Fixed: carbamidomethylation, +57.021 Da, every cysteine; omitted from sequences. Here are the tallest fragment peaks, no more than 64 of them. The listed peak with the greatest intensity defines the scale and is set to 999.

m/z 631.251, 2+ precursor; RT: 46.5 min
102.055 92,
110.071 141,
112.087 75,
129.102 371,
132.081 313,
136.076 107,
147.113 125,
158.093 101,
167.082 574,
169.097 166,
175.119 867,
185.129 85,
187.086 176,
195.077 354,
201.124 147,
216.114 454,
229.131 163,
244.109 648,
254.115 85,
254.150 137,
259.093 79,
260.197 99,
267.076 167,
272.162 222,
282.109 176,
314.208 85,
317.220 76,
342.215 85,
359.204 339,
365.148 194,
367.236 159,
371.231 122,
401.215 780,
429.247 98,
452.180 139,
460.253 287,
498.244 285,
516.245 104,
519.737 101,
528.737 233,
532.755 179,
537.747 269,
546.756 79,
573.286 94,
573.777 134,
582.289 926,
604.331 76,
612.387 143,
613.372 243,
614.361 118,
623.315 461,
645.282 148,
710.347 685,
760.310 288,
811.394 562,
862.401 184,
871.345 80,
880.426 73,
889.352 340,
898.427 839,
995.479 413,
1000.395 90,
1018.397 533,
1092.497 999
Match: GWEEDEDPER
Conf.: 0.99
Mods: none
Chemical formula: C52H72N14O23
Theoretical neutral mass: 1260.4895 Da
Share of listed intensity explained: 27%
Bond coverage: 7 of 9
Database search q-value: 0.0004
Observed mass: 1260.487 Da
Order taken from the database: G1-W2, P8-E9
Peak assignments:
  175.119 y1
  401.215 y3
  516.245 y4
  645.282 y5
  760.310 y6
  889.352 y7
  1018.397 y8
  244.109 b2
  158.093 y1-NH3
  871.345 y7-H2O
  1000.395 y8-H2O
  216.114 a2
  102.055 imm(E)
  112.087 imm(R-NH3)

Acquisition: Origin (species): Homo sapiens. Sample conditions: material: cells; extract: anti-Flag immunoprecipitation. Digestion was done with trypsin. Acquired on Q Exactive HF with HCD.